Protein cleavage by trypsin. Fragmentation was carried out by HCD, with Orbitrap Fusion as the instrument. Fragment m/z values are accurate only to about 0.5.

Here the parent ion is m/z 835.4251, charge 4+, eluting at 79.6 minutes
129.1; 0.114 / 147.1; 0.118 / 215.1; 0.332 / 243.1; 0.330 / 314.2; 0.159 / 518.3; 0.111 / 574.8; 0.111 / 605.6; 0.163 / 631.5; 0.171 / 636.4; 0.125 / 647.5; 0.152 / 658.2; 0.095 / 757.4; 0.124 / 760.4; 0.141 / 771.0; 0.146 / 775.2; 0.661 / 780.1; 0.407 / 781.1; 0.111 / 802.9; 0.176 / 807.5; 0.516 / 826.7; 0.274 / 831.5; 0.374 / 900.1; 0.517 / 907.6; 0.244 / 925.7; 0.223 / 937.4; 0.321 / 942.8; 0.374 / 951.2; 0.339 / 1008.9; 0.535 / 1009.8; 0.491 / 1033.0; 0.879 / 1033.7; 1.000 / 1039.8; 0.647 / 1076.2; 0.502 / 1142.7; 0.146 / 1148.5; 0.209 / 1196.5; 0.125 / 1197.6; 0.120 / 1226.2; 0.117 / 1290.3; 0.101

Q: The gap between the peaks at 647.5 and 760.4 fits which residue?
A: The difference is 112.9, which corresponds to leucine or isoleucine (L/I), residue mass 113.1.

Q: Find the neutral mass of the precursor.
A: Computed: 3337.671 Da. Method: (m/z − 1.00728) × 4.

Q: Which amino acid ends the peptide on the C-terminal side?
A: Lysine, symbol K.

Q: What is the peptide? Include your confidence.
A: IEASLQHEITRLTNENLDLMEQLEKQDK
Posterior probability: 99%

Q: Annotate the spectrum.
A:
1033.0	y26+++
1039.8	b18++
900.1	y22+++
1076.2	y27+++
942.8	y23+++
215.1	a2+
243.1	b2+
925.7	b16++
1148.5	y9+
802.9	y13++
631.5	y10++
314.2	b3+
647.5	y5+
760.4	y6+
147.1	y1+
1226.2	b21++
129.1	y1-H2O+
574.8	y9++
518.3	y4+
1290.3	b22++

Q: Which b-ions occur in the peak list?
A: b2, b3, b16, b18, b21 and b22.

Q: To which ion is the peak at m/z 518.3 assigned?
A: The signal at m/z 518.3 is annotated y4+: the last 4 residues (KQDK), charge 1+.

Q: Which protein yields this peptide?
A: Unconventional myosin-Va (Myo5a, D3Z4J3), residues 1397 to 1424.